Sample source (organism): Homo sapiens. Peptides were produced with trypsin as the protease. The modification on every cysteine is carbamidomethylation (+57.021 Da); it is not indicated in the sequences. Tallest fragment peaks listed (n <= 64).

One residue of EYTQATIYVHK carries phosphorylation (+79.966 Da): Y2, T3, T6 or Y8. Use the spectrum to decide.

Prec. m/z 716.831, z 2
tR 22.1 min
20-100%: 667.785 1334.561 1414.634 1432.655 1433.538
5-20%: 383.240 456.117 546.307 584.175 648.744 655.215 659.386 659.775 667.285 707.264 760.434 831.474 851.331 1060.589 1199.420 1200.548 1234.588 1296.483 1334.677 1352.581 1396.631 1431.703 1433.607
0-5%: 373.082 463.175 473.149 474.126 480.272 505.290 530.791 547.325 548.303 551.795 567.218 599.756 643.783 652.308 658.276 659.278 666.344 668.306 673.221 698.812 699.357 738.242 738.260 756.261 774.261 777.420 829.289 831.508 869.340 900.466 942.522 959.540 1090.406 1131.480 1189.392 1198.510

b2 at 373.082, y9++ at 530.791 and y9 at 1060.589: consistent with Y2, not with T3. Localization to Y2 is in line with y6 at 760.434, y7 at 831.474 and y9 at 1060.589; localization to T6 is not. Judged by y4 at 546.307, y5 at 659.386 and y6 at 760.434, the fit is to Y2 and not to Y8. The modification resides on Y2; written in full, EY[Phospho]TQATIYVHK.

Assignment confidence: 0.99
Assignments: 373.082 b2 | 383.240 y3 | 456.117 b3-H2O | 474.126 b3 | 480.272 y8++ | 530.791 y9++ | 546.307 y4 | 584.175 b4-H2O | 643.783 b10++ | 652.308 y10++ | 655.215 b5-H2O | 659.386 y5 | 673.221 b5 | 756.261 b6-H2O | 760.434 y6 | 774.261 b6 | 831.474 y7 | 869.340 b7-H2O | 942.522 y8-NH3 | 959.540 y8 | 1060.589 y9 | 1131.480 b9-H2O | 1432.655 parent